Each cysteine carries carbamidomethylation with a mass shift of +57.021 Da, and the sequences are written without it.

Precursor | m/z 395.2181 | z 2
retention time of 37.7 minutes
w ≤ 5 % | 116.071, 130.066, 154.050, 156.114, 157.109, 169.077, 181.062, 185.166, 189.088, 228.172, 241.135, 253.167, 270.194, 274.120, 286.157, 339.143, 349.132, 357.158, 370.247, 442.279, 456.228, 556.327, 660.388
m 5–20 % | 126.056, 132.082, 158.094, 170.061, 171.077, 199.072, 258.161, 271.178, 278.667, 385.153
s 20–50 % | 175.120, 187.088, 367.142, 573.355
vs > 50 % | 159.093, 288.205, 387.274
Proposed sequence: ESWVLR
Probability: 99%
Alternatives: nothing close
Modified residues: none | Calculated mass: 788.4181 Da | Protein: GTPase IMAP family member 8 (GIMAP8, Q8ND71) | Protein's organism: Homo sapiens | Observed mass: 788.422 Da
Fragment annotation: y1+ (175.120), y2+ (288.205), y3+ (387.274), y4+ (573.355), y5+ (660.388), y1-H2O+ (157.109), y1-NH3+ (158.094), y2-H2O+ (270.194), y2-NH3+ (271.178), y3-NH3+ (370.247), y4-NH3+ (556.327), y4-NH3++ (278.667), b2-H2O+ (199.072), b3-H2O+ (385.153), a2+ (189.088), internal WV-CO (258.161), internal SW (274.120), internal WV (286.157), imm. W (159.093)

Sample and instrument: The biological material was derived from Homo sapiens. Cleaved with trypsin. Spectra were acquired by HCD fragmentation.